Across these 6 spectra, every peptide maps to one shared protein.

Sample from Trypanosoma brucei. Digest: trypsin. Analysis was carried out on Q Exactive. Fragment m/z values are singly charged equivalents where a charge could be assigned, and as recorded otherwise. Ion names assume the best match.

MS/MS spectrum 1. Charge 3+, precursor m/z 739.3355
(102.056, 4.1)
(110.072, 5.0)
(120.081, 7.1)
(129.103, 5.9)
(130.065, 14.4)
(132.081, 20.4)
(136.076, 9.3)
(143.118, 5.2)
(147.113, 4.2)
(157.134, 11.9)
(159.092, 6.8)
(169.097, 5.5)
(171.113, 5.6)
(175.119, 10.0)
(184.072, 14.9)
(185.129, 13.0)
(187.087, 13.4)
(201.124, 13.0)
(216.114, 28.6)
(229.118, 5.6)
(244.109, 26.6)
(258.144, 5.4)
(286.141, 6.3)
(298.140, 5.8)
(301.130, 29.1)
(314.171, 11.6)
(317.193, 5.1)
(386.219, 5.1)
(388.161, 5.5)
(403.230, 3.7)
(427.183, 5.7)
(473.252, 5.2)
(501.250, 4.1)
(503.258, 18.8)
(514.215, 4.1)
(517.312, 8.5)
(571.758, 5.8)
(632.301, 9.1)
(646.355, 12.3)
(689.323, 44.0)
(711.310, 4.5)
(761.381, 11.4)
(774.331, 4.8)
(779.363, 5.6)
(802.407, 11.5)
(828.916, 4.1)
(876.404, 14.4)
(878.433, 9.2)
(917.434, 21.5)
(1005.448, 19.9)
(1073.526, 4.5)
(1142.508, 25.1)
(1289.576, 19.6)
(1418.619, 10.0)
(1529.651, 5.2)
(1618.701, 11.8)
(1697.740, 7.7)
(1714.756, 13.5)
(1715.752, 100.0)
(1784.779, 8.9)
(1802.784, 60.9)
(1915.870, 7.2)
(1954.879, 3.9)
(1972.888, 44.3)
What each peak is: 175.119 = y1 +R; 517.312 = y5; 646.355 = y6 +E; 761.381 = y7 +D; 876.404 = y8 +D; 1005.448 = y9 +E; 1142.508 = y10 +H; 571.758 = y10^2+; 1289.576 = y11 +F; 1418.619 = y12 +E; 774.331 = y13^2+ +E; 1618.701 = y14 +A; 1715.752 = y15 +P; 1802.784 = y16 +S; 1915.870 = y17 +L; 1972.888 = y18 +G; 244.109 = b2 +GW; 301.130 = b3 +G; 501.250 = b5 +LS; 1529.651 = y13-H2O; 1697.740 = y15-H2O; 1784.779 = y16-H2O; 1954.879 = y18-H2O; 216.114 = a2; 473.252 = a5; 143.118 = GL-CO internal; 157.134 = AL-CO internal; 169.097 = PA internal; 171.113 = GL internal; 185.129 = AL internal; 201.124 = LS internal; 258.144 = GLS internal; 298.140 = PAE internal; 427.183 = PAEE internal; 711.310 = PAEEFH internal; 102.056 = imm(E); 110.072 = imm(H); 120.081 = imm(F); 159.092 = imm(W)
Best candidate: GWGLSPAEEFHEDDEGALTR
Estimated probability: 0.99
Next best: -

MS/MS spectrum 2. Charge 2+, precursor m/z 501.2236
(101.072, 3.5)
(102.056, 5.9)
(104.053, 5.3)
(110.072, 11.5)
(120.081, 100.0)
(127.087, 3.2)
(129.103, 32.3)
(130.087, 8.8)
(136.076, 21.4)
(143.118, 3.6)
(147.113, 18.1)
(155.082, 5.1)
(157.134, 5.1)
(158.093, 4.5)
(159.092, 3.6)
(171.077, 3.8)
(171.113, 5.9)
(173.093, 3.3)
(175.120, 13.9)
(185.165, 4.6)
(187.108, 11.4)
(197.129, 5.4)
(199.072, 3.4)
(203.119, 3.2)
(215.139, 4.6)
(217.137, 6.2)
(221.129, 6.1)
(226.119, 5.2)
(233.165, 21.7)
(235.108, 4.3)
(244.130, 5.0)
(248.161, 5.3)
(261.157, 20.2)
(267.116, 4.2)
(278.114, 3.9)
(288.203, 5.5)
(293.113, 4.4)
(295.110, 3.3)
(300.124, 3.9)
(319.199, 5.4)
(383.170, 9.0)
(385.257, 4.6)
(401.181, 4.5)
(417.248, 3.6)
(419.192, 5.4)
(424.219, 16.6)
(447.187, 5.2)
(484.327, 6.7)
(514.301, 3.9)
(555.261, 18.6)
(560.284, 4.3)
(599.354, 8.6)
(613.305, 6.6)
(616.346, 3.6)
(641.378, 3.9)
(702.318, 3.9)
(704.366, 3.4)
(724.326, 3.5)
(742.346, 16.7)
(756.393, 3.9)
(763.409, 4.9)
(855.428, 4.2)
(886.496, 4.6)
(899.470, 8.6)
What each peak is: 147.113 = y1 +K; 261.157 = y2 +N; 424.219 = y3 +Y; 555.261 = y4 +M; 702.318 = y5 +F; 199.072 = b2 +(pyro)-QS; 300.124 = b3 +T; 447.187 = b4 +F; 129.103 = y1-H2O; 130.087 = y1-NH3; 244.130 = y2-NH3; 171.077 = a2; 419.192 = a4; 267.116 = MY-CO internal; 278.114 = YN internal; 295.110 = MY internal; 101.072 = imm(Q); 104.053 = imm(M); 120.081 = imm(F); 136.076 = imm(Y)
Best candidate: (pyro)-QSTFMYNK
Estimated probability: 0.99
Next best: -

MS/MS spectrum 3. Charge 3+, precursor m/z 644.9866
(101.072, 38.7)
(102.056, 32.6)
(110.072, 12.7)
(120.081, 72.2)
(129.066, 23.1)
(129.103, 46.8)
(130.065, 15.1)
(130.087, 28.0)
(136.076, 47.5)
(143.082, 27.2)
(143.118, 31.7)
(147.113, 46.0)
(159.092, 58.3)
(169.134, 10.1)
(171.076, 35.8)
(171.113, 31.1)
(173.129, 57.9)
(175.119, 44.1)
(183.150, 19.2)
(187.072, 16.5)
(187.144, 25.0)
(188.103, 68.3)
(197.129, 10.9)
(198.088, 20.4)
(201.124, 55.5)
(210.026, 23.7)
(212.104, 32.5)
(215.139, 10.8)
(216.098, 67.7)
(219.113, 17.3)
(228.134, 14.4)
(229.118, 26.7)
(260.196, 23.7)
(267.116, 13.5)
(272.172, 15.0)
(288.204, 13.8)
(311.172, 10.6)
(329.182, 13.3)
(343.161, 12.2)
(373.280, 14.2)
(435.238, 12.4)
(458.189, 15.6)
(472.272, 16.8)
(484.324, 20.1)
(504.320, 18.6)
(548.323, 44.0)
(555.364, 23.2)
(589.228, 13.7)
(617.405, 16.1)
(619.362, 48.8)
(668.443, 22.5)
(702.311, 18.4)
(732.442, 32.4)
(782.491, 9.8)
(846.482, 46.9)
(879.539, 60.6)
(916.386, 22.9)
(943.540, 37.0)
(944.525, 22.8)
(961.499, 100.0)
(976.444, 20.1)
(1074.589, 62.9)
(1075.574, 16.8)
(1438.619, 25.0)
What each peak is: 175.119 = y1 +R; 288.204 = y2 +I; 435.238 = y3 +M(ox); 548.323 = y4 +L; 619.362 = y5 +A; 732.442 = y6 +L; 846.482 = y7 +N; 943.540 = y8 +P; 472.272 = y8^2+; 171.113 = b2 +VA; 228.134 = b3 +G; 484.324 = y4-CH4SO; 555.364 = y5-CH4SO; 668.443 = y6-CH4SO; 782.491 = y7-CH4SO; 879.539 = y8-CH4SO; 143.118 = a2; 101.072 = imm(Q); 102.056 = imm(E); 120.081 = imm(F)
Best candidate: VAGEFDNEQPNLALM(ox)IR
Estimated probability: 0.99
Next best: -

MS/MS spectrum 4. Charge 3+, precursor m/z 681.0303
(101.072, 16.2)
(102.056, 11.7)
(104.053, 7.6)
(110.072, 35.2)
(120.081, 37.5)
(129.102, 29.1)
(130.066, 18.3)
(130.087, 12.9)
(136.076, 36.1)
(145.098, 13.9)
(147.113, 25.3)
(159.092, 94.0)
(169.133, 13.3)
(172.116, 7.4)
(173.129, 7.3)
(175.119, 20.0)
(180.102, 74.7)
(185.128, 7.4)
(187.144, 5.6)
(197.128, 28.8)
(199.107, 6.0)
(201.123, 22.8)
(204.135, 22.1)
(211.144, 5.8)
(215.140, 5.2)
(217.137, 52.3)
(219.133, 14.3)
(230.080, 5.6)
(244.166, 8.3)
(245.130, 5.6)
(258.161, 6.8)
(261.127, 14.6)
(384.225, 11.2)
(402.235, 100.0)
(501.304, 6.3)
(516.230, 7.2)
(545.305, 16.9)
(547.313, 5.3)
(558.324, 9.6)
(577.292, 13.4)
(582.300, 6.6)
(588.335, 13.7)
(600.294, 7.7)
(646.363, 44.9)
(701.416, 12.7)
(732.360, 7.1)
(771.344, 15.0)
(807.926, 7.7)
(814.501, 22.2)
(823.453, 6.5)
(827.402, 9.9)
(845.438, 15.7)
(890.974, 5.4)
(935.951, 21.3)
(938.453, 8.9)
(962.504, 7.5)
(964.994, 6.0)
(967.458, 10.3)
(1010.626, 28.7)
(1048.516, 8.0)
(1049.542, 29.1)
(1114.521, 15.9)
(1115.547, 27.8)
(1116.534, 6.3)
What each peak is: 147.113 = y1 +K; 204.135 = y2 +G; 402.235 = y4 +PT; 501.304 = y5 +V; 588.335 = y6 +S; 701.416 = y7 +L; 814.501 = y8 +I; 1010.626 = y10 +PV; 890.974 = y17^2+; 261.127 = b2 +IM(ox); 516.230 = b9^2+; 129.102 = y1-H2O; 130.087 = y1-NH3; 384.225 = y4-H2O; 197.128 = b2-CH4SO; 967.458 = b9-CH4SO; 102.056 = imm(E); 104.053 = imm(M); 110.072 = imm(H); 136.076 = imm(Y)
Best candidate: IM(ox)GYVEAHNPVILSVPTGK
Estimated probability: 0.99
Next best: -

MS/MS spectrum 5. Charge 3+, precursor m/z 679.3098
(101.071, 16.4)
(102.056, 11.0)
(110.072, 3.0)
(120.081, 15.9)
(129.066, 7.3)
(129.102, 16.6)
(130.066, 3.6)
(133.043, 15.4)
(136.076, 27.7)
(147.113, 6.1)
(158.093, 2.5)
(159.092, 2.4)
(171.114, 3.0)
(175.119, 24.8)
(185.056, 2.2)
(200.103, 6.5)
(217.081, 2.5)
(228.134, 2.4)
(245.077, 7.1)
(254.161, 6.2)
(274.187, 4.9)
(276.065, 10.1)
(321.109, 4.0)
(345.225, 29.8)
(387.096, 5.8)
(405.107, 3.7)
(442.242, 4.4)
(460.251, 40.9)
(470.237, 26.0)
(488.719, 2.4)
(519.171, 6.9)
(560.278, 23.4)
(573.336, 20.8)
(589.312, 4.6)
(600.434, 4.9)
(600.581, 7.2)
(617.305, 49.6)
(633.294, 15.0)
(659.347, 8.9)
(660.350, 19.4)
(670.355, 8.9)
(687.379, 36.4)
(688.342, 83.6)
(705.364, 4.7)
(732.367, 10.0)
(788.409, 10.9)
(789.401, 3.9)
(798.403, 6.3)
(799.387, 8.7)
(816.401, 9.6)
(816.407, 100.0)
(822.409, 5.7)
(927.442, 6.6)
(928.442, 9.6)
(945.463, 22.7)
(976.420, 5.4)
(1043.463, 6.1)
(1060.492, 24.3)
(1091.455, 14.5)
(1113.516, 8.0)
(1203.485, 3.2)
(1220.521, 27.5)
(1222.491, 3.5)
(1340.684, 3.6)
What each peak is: 175.119 = y1 +R; 274.187 = y2 +V; 345.225 = y3 +A; 460.251 = y4 +D; 573.336 = y5 +I; 687.379 = y6 +N; 945.463 = y8 +EE; 1060.492 = y9 +D; 254.161 = b2 +RP; 470.237 = b4 +SE; 617.305 = b5 +F; 688.342 = b6 +A; 816.401 = b7 +Q; 488.719 = b8^2+ +C(cam); 1091.455 = b9 +D; 158.093 = y1-NH3; 442.242 = y4-H2O; 670.355 = y6-NH3; 928.442 = y8-NH3; 1043.463 = y9-NH3; 1203.485 = b10-NH3; 589.312 = a5; 660.350 = a6; 788.409 = a7; 171.114 = AV internal; 200.103 = AQ internal; 217.081 = SE internal; 228.134 = NI internal; 245.077 = DE internal; 276.065 = C(cam)D internal; 387.096 = C(cam)DE-H2O internal; 405.107 = C(cam)DE internal; 101.071 = imm(Q); 102.056 = imm(E); 120.081 = imm(F); 133.043 = imm(C(cam))
Best candidate: RPSEFAQC(cam)DEENIDAVR
Estimated probability: 0.99
Next best: -

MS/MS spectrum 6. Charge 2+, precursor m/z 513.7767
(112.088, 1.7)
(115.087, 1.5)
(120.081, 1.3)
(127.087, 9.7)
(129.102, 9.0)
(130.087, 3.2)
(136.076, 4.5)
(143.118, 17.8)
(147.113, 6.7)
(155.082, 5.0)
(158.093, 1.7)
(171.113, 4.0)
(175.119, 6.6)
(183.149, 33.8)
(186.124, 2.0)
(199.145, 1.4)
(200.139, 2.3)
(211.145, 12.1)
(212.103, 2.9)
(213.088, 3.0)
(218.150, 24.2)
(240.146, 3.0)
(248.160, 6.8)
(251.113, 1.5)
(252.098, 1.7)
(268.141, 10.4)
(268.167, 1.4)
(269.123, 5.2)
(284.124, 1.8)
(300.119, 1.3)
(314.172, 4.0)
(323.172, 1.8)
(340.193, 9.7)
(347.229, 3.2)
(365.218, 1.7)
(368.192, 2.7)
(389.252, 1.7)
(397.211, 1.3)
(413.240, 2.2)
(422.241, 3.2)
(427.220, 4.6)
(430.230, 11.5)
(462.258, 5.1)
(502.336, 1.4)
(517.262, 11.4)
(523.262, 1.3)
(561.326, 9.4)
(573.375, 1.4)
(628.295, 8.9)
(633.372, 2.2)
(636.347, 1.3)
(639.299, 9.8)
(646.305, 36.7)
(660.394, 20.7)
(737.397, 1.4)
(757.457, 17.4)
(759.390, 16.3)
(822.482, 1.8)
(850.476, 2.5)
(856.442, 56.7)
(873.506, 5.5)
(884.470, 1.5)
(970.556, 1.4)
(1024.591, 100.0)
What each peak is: 147.113 = y1 +K; 218.150 = y2 +A; 430.230 = y4 +PD; 517.262 = y5 +S; 646.305 = y6 +E; 759.390 = y7 +I; 856.442 = y8 +P; 171.113 = b2 +GL; 268.167 = b3 +P; 129.102 = y1-H2O; 130.087 = y1-NH3; 200.139 = y2-H2O; 628.295 = y6-H2O; 143.118 = a2; 284.124 = PDA internal; 300.119 = SPD internal; 427.220 = PIES internal; 639.299 = PIESPD internal
Best candidate: GLPIESPDAK
Estimated probability: 0.99
Next best: -

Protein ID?
Calpain, putative (Tb08.28A12.350, Q57WJ7).

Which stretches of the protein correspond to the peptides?
QSTFMYNK (80-87), RPSEFAQCDEENIDAVR (259-275), IMGYVEAHNPVILSVPTGK (422-440), VAGEFDNEQPNLALMIR (545-561), GLPIESPDAK (579-588), GWGLSPAEEFHEDDEGALTR (721-740).

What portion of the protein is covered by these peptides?
Sequence coverage is 10% (91 of 888 residues).